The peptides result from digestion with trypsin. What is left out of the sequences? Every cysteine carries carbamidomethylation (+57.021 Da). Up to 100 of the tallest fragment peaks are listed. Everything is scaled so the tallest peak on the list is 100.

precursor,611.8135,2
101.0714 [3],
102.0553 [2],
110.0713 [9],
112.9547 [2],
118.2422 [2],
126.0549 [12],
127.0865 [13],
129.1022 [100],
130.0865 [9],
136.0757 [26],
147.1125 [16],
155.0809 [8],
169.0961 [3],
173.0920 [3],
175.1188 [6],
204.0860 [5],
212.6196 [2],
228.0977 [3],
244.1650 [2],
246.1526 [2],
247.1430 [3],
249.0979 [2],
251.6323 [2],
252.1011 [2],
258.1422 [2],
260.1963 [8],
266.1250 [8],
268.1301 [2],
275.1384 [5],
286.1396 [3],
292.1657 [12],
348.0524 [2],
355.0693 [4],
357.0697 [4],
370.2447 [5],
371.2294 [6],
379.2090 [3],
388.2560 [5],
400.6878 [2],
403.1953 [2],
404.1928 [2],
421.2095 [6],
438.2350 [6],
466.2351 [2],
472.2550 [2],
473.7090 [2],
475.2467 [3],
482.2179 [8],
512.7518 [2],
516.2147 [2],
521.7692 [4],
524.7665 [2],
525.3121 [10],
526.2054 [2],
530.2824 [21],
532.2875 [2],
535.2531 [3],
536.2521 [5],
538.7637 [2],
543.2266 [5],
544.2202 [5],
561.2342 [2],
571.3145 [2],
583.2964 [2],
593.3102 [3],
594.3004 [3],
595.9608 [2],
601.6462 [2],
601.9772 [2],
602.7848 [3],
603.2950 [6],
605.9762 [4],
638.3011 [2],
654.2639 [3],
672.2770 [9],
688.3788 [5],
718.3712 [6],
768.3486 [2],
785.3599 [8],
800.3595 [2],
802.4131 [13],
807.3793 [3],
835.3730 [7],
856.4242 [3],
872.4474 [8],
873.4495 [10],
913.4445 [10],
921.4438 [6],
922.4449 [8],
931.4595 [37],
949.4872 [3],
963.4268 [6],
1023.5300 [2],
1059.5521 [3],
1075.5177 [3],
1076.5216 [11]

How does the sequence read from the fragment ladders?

The precursor sits at m/z 611.8135 with charge 2+, so the neutral mass is 1221.612 Da.

y series (read from the C-terminus; start 19.018, water plus a proton):
y1 147.1125: +128.0947 = K
y2 260.1963: +113.0838 = L/I
y3 388.2560: +128.0597 = Q
y4 525.3121: +137.0561 = H
y5 688.3788: +163.0667 = Y
y6 802.4131: +114.0343 = N
y7 931.4595: +129.0464 = E
y8 1059.5521: +128.0926 = K
From the last y ion up to MH+: 163.07 = Y

b ions: N-terminus first, starting mass one proton (1.007):
b2 292.1657: +291.1584 = tentatively K + Y, order unknown
b3 421.2095: +129.0438 = E
b4 535.2531: +114.0436 = N
b6 835.3730: +300.1199 = tentatively H + Y, or N + W, order unknown
b7 963.4268: +128.0538 = Q
b8 1076.5216: +113.0948 = L/I
From the final b ion to the full peptide (MH+, water subtracted): 128.09 = K

YKENYHQIK, calculated mass 1221.614 Da, is the peptide that was matched. The masses do not tell L from I, so that choice is not read from the ladders.

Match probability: 99%
Peaks accounted for: Q immonium at 101.07, E immonium at 102.06, H immonium at 110.07, y1-H2O at 129.10, y1-NH3 at 130.09, Y immonium at 136.08, y1 at 147.11, int KE at 258.14, y2 at 260.20, int HQ at 266.13, b4 2+ at 268.13, b2-NH3 at 275.14, b2 at 292.17, y3-H2O at 370.24, y3-NH3 at 371.23, int HQI at 379.21, y3 at 388.26, b3-H2O at 403.20, b3 at 421.21, y7 2+ at 466.24, b7-NH3 2+ at 473.71, b7 2+ at 482.22, y8-NH3 2+ at 521.77, y4 at 525.31, y8 2+ at 530.28, b4 at 535.25, b8 2+ at 538.76, int NYHQ at 543.23, precursor-NH3 2+ at 603.30, y5 at 688.38, y6 at 802.41, a6 at 807.38, b6 at 835.37, y7-H2O at 913.44, y7 at 931.46, b7 at 963.43, y8 at 1059.55, b8 at 1076.52